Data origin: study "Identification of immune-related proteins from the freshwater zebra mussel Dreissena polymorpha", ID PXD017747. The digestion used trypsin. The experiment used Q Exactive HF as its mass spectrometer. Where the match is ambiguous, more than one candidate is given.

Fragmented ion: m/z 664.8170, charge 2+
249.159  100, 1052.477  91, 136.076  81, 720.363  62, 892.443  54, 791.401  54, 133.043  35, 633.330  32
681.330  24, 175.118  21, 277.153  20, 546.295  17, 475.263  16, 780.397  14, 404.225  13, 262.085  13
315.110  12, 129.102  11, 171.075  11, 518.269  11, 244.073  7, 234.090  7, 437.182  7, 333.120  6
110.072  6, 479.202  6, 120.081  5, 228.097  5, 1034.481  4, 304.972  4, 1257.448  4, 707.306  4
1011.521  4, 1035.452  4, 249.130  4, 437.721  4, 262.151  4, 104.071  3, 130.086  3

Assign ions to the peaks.
175.118 (y1), 404.225 (y4), 475.263 (y5), 546.295 (y6), 633.330 (y7), 720.363 (y8), 791.401 (y9), 892.443 (y10), 1052.477 (y11), 277.153 (b2), 437.182 (b3), 437.721 (y10-H2O^2+), 1034.481 (y11-H2O), 1035.452 (y11-NH3), 249.159 (a2), 234.090 (int(C[+57.0215]T-CO)), 244.073 (int(C[+57.0215]T-H2O)), 262.085 (int(C[+57.0215]T)), 315.110 (int(C[+57.0215]TA-H2O)), 333.120 (int(C[+57.0215]TA)), 133.043 (immonium C(cam)), 136.076 (immonium Y)

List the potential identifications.
YIC[+57.0215]TASSAAGTAR
Assignment confidence: very strong, 99%
Also possible: none close

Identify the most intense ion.
m/z 249.159, ion a2, the first 2 residues (YI), charge 1+, minus CO.